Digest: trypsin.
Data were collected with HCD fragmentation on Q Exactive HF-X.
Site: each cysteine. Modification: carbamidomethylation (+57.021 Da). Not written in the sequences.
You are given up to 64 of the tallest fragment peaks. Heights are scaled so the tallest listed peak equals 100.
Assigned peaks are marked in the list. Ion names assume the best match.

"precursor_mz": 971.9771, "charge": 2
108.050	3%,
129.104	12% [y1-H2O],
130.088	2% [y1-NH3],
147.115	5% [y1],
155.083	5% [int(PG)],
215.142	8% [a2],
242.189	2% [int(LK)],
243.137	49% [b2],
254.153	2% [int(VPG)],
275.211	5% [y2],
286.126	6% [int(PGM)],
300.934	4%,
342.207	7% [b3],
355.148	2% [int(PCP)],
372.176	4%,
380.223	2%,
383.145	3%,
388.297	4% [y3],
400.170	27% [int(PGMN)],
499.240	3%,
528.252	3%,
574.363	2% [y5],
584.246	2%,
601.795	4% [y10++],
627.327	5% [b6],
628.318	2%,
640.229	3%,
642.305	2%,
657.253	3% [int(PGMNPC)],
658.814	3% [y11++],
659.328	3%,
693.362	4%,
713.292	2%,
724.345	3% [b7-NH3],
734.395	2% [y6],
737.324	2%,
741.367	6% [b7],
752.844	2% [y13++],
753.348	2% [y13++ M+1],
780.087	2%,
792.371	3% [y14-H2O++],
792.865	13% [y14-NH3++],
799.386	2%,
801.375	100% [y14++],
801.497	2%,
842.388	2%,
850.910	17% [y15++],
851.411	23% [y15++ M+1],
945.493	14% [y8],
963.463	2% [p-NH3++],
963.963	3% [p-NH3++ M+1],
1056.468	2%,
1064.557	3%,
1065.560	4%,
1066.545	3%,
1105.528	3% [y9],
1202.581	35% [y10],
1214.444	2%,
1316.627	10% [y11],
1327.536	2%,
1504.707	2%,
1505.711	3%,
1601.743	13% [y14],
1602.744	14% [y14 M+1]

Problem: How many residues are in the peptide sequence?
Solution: Peptide length = 17 residues.

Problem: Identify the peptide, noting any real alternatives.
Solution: {"LEVPGMNPCPNCGELKK": "99%"}

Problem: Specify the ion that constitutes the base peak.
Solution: At m/z 801.375 the ion is y14++, which denotes the last 14 residues (PGMNPCPNCGELKK), charge 2+.

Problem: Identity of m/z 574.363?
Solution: What appears at m/z 574.363 is y5, namely the last 5 residues (GELKK), charge 1+.